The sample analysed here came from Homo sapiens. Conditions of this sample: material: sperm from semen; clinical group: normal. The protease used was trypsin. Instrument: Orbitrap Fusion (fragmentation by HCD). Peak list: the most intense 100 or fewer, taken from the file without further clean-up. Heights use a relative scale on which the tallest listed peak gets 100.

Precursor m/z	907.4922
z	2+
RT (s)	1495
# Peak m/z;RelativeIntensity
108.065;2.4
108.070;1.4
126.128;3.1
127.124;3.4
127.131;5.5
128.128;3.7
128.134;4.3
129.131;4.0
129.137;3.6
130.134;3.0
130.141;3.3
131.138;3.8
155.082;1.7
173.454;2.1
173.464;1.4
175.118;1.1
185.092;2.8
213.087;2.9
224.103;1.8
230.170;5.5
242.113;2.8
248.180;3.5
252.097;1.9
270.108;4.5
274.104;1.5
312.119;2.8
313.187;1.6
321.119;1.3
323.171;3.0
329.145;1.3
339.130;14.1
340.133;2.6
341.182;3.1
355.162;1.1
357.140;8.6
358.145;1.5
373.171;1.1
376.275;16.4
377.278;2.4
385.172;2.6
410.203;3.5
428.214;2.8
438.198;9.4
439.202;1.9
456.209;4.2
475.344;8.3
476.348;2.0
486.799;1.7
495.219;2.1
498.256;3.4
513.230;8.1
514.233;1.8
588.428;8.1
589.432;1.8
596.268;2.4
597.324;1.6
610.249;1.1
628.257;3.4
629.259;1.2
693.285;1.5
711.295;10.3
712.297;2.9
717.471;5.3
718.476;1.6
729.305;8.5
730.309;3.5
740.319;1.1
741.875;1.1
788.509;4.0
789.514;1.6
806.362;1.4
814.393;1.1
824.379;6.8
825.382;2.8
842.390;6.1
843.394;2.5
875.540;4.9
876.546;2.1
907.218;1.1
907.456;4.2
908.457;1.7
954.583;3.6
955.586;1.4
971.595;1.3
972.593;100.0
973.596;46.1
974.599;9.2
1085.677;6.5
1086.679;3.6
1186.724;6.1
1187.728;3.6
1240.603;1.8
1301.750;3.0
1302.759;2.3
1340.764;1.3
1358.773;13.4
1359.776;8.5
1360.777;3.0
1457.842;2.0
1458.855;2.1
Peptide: DPGSVGDTIPSAELVK[TMT6plex]
Probability: 99%
Molecular formula: C76[13C]4H133N18[15N]O28; Theoretical neutral mass: 1812.9672 Da; Matched intensity: 91%; Protein: Proteasome activator complex subunit 4 (PSME4, Q14997); Organism: Homo sapiens; Neutral mass: 1812.970 Da; Residues the ladder does not order: D1-P2
Annotation:
  376.275 y1
  475.344 y2
  588.428 y3
  717.471 y4
  788.509 y5
  875.540 y6
  972.593 y7
  1085.677 y8
  1186.724 y9
  1301.750 y10
  1358.773 y11
  1457.842 y12
  213.087 b2
  270.108 b3
  357.140 b4
  456.209 b5
  513.230 b6
  628.257 b7
  729.305 b8
  842.390 b9
  954.583 y7-18
  1340.764 y11-18
  252.097 b3-18
  339.130 b4-18
  438.198 b5-18
  495.219 b6-18
  610.249 b7-18
  711.295 b8-18
  824.379 b9-18
  185.092 a2
  242.113 a3
  329.145 a4
  428.214 a5
  814.393 a9
  155.082 internal PG
  274.104 internal GDT
  341.182 internal PGSV
  373.171 internal VGDT
  385.172 internal PSAE
  498.256 internal PSAEL
  597.324 internal PSAELV
  230.170 cleaved tag
  126.128 tag reporter
  127.124 tag reporter
  127.131 tag reporter
  128.128 tag reporter
  128.134 tag reporter
  129.131 tag reporter
  129.137 tag reporter
  130.134 tag reporter
  130.141 tag reporter
  131.138 tag reporter
  340.133 b4-18+i
  358.145 b4+i
  377.278 y1+i
  439.202 b5-18+i
  476.348 y2+i
  514.233 b6+i
  589.432 y3+i
  629.259 b7+i
  712.297 b8-18+i
  718.476 y4+i
  730.309 b8+i
  789.514 y5+i
  825.382 b9-18+i
  843.394 b9+i
  876.546 y6+i
  955.586 y7-18+i
  973.596 y7+i
  974.599 y7+2i
  1086.679 y8+i
  1187.728 y9+i
  1302.759 y10+i
  1359.776 y11+i
  1360.777 y11+2i
  1458.855 y12+i